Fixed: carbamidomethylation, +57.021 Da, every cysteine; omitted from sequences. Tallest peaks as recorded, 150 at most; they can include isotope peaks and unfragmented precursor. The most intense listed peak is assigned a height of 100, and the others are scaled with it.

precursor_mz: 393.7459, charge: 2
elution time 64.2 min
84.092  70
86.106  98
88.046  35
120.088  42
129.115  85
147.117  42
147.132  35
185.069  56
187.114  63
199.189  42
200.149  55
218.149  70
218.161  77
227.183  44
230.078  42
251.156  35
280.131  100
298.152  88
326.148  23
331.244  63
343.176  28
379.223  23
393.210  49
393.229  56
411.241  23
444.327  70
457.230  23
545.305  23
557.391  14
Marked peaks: 218.149 y2+, 444.327 y4+, 331.244 y3+, 147.117 y1+, 230.078 b2+, 343.176 b3+, 326.148 b3-NH3+, 557.391 y5+
Possible sequences: {"DNILLAK": "99%"}
Modified residues: none | Elemental formula: C35H63N9O11 | Theoretical neutral mass: 785.4647 Da | Explained intensity: 24% | Bond coverage: 5 of 6 | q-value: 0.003 | Taxon: Helicobacter pylori | Precursor neutral mass: 785.477 Da | Residues the ladder does not order: D1-N2

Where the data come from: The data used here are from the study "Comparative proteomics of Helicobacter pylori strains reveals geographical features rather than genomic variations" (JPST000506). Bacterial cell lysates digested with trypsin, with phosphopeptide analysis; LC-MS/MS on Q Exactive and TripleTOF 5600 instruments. The proteins had been digested by trypsin.